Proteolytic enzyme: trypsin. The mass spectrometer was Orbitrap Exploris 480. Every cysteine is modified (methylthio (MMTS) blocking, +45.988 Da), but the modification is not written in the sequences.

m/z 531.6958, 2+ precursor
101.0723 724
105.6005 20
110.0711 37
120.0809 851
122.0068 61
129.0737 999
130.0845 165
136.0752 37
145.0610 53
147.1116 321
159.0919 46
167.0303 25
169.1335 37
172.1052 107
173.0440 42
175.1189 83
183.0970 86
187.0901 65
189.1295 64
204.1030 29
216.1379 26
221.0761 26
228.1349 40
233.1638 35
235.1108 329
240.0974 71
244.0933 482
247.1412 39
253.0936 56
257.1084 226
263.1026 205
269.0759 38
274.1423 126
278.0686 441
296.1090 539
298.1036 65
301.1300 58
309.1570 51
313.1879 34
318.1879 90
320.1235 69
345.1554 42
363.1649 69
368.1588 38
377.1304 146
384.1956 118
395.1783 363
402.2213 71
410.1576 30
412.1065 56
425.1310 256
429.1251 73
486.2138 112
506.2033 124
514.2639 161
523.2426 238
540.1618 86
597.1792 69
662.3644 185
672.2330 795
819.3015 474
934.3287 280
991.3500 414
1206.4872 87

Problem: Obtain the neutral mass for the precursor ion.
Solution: Mass (neutral) 1061.377 Da, computed as (m/z − 1.00728) × 2.

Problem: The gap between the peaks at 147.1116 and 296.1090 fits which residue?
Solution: They sit 148.9974 apart, and that matches cysteine (C) with methylthio (MMTS) blocking (residue mass 148.9969).

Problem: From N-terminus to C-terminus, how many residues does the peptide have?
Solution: It contains 9 residues.

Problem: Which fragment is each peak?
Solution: 101.0723 (a(2)), 120.0809 (immonium F), 130.0845 (y(1)-NH3), 147.1116 (y(1)), 228.1349 (internal-QV), 244.0933 (b(3)), 263.1026 (internal-DF), 296.1090 (y(2)), 320.1235 (internal-GDF), 377.1304 (internal-CQV), 395.1783 (y(3)), 410.1576 (y(6)++), 425.1310 (internal-FCQ), 506.2033 (y(4)-NH3), 523.2426 (y(4)), 540.1618 (b(5)), 672.2330 (y(5)), 819.3015 (y(6)), 934.3287 (y(7)), 991.3500 (y(8))

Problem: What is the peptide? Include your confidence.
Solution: {"AGDFCQVCK": 0.99}

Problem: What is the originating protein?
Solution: Pulmonary surfactant-associated protein B (EOD39_0877, A0A444UKV7, Acipenser ruthenus), residues 424 to 432.

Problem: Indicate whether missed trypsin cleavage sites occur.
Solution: Missed cleavages: none.

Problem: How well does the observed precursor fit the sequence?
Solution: Calculated m/z: 531.6974; error: -3.0 ppm.